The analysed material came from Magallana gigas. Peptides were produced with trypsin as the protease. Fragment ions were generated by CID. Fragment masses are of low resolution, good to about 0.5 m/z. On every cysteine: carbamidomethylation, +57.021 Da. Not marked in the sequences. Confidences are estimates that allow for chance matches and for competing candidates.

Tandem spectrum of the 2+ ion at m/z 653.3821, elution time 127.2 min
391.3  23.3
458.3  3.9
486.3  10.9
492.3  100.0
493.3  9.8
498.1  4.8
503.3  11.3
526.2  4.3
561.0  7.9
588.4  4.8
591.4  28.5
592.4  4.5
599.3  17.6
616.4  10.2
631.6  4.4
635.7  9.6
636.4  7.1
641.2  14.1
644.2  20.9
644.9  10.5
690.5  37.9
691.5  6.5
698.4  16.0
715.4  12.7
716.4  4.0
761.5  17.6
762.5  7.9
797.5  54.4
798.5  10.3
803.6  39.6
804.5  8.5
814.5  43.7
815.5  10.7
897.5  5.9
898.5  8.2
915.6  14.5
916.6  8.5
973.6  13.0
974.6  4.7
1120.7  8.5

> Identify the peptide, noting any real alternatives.
ANFGLLVVTPFK
Certainty: almost certain, 99%

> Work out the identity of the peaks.
492.3: y4
797.5: b8-NH3
814.5: b8
803.6: y7
690.5: y6
591.4: y5
391.3: y3
644.2: precursor-H2O(2+)
599.3: b6-NH3
698.4: b7-NH3
915.6: b9
973.6: y9
715.4: b7
503.3: b5
486.3: b5-NH3
815.5: b8+i
798.5: b8-NH3+i
616.4: b6
493.3: y4+i
1120.7: y10
804.5: y7+i
916.6: y8
898.5: b9-NH3
561.0: y10(2+)
691.5: y6+i
897.5: b9-H2O
588.4: a6
974.6: y9+i
592.4: y5+i
716.4: b7+i

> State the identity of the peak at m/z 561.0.
The peak at m/z 561.0 is the ion y10(2+), which here means the last 10 residues (FGLLVVTPFK), charge 2+.

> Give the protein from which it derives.
SURF1-like protein (A0A8W8L5K7), residues 169 to 180.